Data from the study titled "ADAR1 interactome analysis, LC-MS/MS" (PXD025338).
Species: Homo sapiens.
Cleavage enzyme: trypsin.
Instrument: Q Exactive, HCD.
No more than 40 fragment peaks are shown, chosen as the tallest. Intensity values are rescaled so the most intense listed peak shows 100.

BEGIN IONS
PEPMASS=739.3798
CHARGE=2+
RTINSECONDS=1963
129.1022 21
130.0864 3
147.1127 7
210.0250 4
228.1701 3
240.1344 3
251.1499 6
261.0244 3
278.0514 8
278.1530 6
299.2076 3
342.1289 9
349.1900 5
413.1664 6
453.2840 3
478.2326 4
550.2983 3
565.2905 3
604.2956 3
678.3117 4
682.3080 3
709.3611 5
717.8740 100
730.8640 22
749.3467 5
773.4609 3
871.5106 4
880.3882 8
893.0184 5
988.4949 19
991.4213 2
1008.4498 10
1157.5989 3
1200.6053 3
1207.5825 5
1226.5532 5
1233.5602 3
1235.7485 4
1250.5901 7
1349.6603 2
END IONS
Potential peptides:
  KVAK(+43.01)QMAAEEAMK, probability 0.90
PTMs: carbamylation on K4 | Calculated mass: 1476.7429 Da | Error: +1.5 ppm | Share of listed intensity explained: 38% | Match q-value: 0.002 | Measured neutral mass: 1476.745 Da
Marked peaks: 730.8640 (parent-NH3²⁺), 129.1022 (y1-H2O), 1008.4498 (y9), 880.3882 (y8), 147.1127 (y1), 1250.5901 (y11), 278.1530 (y2), 749.3467 (y7), 349.1900 (y3), 678.3117 (y6), 478.2326 (y4), 453.2840 (b4-NH3), 228.1701 (b2), 1200.6053 (b11), 1233.5602 (y11-NH3), 565.2905 (b10²⁺), 130.0864 (y1-NH3), 299.2076 (b3), 1349.6603 (y12), 991.4213 (y9-NH3)